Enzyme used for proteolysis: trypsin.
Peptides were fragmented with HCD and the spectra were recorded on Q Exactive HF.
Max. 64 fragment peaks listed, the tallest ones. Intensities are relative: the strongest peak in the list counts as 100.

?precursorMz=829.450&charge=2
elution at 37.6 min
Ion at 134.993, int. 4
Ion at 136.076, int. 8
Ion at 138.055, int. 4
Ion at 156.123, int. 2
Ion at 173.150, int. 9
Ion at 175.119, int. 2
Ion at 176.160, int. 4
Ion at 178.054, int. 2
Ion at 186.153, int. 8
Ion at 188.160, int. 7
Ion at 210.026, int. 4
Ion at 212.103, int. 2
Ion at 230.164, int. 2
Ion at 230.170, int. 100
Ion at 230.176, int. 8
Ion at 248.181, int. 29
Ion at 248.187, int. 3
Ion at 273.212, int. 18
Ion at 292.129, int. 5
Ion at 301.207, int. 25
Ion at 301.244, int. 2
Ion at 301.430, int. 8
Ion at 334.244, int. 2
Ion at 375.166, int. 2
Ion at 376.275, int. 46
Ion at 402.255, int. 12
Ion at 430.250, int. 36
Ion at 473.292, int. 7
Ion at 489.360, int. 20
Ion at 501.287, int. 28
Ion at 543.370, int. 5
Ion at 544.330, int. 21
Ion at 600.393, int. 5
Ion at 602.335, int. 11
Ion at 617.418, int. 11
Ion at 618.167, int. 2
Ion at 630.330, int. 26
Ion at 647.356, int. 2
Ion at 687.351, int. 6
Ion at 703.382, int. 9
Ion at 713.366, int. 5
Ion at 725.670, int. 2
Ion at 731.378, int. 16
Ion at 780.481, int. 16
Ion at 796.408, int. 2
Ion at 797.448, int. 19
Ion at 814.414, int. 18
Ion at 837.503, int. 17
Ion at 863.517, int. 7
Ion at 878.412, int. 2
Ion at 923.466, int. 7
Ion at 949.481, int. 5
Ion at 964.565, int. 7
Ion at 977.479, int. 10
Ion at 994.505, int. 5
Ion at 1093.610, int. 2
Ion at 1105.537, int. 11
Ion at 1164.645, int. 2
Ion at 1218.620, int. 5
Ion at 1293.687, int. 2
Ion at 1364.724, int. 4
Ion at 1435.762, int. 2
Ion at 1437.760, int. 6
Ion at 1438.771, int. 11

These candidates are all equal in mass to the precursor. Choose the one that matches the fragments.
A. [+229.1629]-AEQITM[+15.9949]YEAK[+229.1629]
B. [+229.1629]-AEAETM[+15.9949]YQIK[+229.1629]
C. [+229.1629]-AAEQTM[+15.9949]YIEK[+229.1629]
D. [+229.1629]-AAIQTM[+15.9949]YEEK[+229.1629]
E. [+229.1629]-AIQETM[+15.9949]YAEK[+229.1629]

Option: B; peptide: [+229.1629]-AEAETM[+15.9949]YQIK[+229.1629].

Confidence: 99%
Labelled peaks: immonium Y at 136.08, intact tag at 230.17, a1 at 273.21, internal YQ at 292.13, b1 at 301.21, y1 at 376.28, a2 at 402.26, b2 at 430.25, a3 at 473.29, y2 at 489.36, b3 at 501.29, y3-17 at 600.39, a4 at 602.34, y3 at 617.42, b4 at 630.33, a5 at 703.38, b5-18 at 713.37, b5 at 731.38, y4 at 780.48, precursor-64(2+) at 797.45, b6-64 at 814.41, y5-64 at 863.52, b6 at 878.41, y6-64 at 964.57, b7-64 at 977.48, y7-64 at 1093.61, b8-64 at 1105.54, y8-64 at 1164.65, b9-64 at 1218.62, y9-64 at 1293.69